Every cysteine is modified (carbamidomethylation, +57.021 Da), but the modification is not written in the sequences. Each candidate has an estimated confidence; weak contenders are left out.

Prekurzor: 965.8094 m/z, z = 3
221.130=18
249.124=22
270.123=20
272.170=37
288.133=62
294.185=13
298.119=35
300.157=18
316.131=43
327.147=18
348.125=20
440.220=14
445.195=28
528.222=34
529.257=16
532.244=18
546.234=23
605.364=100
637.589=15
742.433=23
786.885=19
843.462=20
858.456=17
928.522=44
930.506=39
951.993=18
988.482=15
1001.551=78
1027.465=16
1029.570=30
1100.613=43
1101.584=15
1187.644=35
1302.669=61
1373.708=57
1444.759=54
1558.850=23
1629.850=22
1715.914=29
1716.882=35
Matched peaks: y2 +FK at 294.185, y5 +PLT at 605.364, y6 +H at 742.433, y7 +T at 843.462, y8 +S at 930.506, y9 +A at 1001.551, y10 +V at 1100.613, y11 +S at 1187.644, y12 +D at 1302.669, y13 +A at 1373.708, y14 +A at 1444.759, y17 +SAL at 1715.914, y17^2 at 858.456, b2 +EW at 316.131, b2-H2O at 298.119, b3-H2O at 445.195, b4-H2O at 546.234, a2 at 288.133, internal-FT-CO at 221.130, internal-FT at 249.124, internal-DAL at 300.157, internal-TMD at 348.125
Likeliest peptide: EWFTMDALWSALAADSVASTHPLTFK
ID confidence: 99%
Mass error: +4.0 ppm; Share of listed intensity explained: 67%; Cleavages seen: 13 of 25; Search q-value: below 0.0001; Neutral mass: 2894.406 Da

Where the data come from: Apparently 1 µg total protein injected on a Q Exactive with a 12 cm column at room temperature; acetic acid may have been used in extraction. The protein sample was treated with trypsin for digestion. Fragmentation was carried out by HCD.